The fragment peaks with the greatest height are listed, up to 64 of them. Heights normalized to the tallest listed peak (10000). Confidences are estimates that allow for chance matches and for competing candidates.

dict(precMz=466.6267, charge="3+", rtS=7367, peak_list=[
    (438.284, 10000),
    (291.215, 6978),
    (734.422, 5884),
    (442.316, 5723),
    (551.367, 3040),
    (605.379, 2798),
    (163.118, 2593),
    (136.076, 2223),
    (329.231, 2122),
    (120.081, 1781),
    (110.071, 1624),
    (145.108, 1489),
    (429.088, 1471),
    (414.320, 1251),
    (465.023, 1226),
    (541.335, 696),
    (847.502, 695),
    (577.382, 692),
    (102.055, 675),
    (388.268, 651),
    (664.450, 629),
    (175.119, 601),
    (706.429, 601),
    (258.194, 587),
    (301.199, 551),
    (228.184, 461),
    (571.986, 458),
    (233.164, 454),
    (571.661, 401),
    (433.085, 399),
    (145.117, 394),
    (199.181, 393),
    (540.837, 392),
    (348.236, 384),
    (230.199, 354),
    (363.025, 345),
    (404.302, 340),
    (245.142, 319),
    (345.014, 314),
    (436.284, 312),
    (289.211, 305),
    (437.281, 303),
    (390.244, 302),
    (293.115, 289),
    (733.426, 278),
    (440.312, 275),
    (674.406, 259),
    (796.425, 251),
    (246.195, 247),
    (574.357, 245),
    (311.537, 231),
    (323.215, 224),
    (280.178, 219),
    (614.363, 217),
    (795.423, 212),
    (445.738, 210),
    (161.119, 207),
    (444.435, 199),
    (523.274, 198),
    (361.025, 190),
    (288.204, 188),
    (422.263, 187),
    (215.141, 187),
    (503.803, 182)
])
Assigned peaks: 102.055 (imm E), 120.081 (imm F), 136.076 (imm Y), 230.199 (a1), 258.194 (b1), 291.215 (y1), 293.115 (int(YE)), 329.231 (b2), 414.320 (a3), 438.284 (y2), 442.316 (b3), 551.367 (y3), 577.382 (a4), 605.379 (b4), 664.450 (y4), 706.429 (a5), 734.422 (b5), 847.502 (b6)
Hits: {"[iTRAQ4plex]-IAIYELLFK[iTRAQ4plex]": 0.99}
PTMs: an iTRAQ 4-plex tag on the N-terminus and an iTRAQ 4-plex tag on K9
Calculated mass: 1396.8574 Da
Mass error: +0.7 ppm
Intensity explained: 68%
Bond coverage: 8 of 8
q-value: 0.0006
Source protein: Small ribosomal subunit protein eS10 (RPS10, P46783)
Location: 9-17
Precursor neutral mass: 1396.858 Da

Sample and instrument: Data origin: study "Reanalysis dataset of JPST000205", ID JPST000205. The origin of the sample is Homo sapiens. The protein sample was treated with trypsin for digestion. Spectra from LTQ Orbitrap Velos.